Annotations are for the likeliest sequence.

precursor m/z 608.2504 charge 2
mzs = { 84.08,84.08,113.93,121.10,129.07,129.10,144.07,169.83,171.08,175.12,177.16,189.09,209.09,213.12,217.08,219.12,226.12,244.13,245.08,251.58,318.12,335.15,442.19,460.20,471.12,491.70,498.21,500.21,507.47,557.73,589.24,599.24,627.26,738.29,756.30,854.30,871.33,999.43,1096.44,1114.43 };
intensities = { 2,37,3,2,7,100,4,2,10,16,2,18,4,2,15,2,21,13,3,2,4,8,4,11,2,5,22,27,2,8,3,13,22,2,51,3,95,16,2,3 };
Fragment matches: 84.08: imm. K-NH3, 175.12: y1, 189.09: a2, 217.08: b2, 244.13: DK internal, 245.08: DE internal, 318.12: y2-NH3, 335.15: y2, 442.19: b4-H2O, 460.20: b4, 491.70: y7-NH3++, 498.21: y3, 500.21: y7++, 557.73: y8++, 589.24: b5, 599.24: precursor-H2O++, 627.26: y4, 738.29: y5-H2O, 756.30: y5, 854.30: y6-NH3, 871.33: y6, 999.43: y7, 1096.44: y8-H2O, 1114.43: y8
Call: TDKDEEYC(+57.02)R
Probability: 0.99
Could also be: -
Chemical formula: C48H74N14O21S
Mass error: -0.9 ppm
Matched intensity: 71%
From protein: Proteasomal ubiquitin receptor ADRM1 (adrm1, Q6P877)
Location: 113-121
Measured neutral mass: 1214.486 Da
Residues the ladder does not order: none

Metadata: Organism: Xenopus tropicalis. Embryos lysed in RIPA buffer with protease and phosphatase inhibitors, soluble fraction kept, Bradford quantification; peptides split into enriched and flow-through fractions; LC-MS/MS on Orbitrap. Acquisition instrument: LTQ Orbitrap Elite.